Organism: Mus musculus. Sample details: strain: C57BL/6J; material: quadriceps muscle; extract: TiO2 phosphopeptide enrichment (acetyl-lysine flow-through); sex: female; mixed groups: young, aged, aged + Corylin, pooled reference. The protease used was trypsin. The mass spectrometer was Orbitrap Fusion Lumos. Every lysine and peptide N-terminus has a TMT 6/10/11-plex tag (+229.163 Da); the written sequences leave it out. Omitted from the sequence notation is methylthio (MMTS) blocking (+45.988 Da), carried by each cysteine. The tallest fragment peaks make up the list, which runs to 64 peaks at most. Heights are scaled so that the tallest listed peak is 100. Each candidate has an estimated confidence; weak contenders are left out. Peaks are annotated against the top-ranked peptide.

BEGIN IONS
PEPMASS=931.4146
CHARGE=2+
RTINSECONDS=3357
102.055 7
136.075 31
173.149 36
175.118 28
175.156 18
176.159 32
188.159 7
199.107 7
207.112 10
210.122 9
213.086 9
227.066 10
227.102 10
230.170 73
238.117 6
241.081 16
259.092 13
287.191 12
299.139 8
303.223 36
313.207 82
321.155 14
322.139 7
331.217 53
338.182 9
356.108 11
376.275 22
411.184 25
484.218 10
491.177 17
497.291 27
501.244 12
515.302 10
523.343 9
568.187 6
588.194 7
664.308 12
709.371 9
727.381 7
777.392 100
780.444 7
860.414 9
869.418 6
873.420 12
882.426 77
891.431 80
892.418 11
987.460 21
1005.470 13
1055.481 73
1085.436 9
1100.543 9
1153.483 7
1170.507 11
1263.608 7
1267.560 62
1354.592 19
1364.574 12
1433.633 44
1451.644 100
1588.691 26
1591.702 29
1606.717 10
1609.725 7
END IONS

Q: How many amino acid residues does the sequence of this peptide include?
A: A total of 12 residues.

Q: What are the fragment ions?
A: 175.118 is y1, 338.182 is y2, 501.244 is y3, 664.308 is y4, 777.392 is y5, 892.418 is y6, 1055.481 is y7, 1170.507 is y8, 1267.560 is y9, 1354.592 is y10, 1451.644 is y11, 411.184 is b1, 1085.436 is b7, 321.155 is y2-NH3, 484.218 is y3-NH3, 1153.483 is y8-NH3, 1433.633 is y11-H2O, 497.291 is b3-H3PO4, 709.371 is b5-H3PO4, 987.460 is b7-H3PO4, 1100.543 is b8-H3PO4, 1263.608 is b9-H3PO4, 882.426 is precursor-H3PO4++, 213.086 is internal PD, 491.177 is internal PDYD, 136.075 is imm(Y), 230.170 is cleaved tag

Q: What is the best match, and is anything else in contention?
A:
1. T(ph)PSPDYDLYYYR	0.98